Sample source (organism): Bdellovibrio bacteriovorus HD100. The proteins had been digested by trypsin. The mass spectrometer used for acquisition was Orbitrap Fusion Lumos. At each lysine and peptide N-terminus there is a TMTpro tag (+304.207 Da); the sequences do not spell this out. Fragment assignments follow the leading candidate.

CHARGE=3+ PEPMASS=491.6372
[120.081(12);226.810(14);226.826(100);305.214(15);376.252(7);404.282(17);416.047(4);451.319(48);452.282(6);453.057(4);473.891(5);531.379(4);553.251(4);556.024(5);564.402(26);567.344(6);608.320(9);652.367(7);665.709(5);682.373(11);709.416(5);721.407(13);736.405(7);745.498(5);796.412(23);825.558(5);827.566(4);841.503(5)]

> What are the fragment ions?
ion	m/z
y1 +K	451.319
y2 +L	564.402
b1 +V	404.282
b2 +Y	567.344
b3 +D	682.373
b4 +N	796.412
cleaved tag	305.214

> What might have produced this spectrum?
VYDNILK (0.99)

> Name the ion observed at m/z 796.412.
The ion b4 accounts for m/z 796.412: the first 4 residues (VYDN), charge 1+.

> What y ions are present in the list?
y1 and y2.